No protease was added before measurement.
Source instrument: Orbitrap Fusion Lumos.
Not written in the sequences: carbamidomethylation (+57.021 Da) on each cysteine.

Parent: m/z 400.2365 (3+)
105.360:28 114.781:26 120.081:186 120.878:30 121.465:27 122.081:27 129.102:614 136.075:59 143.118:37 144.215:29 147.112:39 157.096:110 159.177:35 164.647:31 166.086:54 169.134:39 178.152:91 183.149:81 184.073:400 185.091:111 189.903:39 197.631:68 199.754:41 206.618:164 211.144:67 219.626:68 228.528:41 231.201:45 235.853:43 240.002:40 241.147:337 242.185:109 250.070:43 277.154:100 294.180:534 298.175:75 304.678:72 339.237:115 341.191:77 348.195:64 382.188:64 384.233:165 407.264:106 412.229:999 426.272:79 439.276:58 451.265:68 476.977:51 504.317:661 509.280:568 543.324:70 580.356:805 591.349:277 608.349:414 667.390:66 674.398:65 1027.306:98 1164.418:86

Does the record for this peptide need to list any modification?
No reportable modification.

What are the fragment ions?
ion	m/z
y1	166.09
y2	294.18
y3	407.26
y4	504.32
y5	591.35
b2	185.09
b3	341.19
b4	412.23
b4^2	206.62
b5	509.28
b6	608.35
b6^2	304.68
b7^2	348.20
y2-NH3	277.15
a2	157.10
a4	384.23
a6	580.36
int. PL-CO	183.15
int. PL	211.14
int. LK	242.19
int. SPL	298.18
int. PLK	339.24
int. SPLK	426.27
immonium F	120.08

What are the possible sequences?
- SPRAPVSPLKF | very high, 99%

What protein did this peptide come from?
Ribosomal protein S6 kinase beta-2 (RPS6KB2, Q9UBS0), residues 417 to 427.

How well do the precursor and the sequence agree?
The error is +0.6 ppm, given a calculated m/z of 400.2363.

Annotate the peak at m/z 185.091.
The m/z 185.091 peak is b2, meaning the first 2 residues (SP), charge 1+.

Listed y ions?
y1, y2, y3, y4 and y5.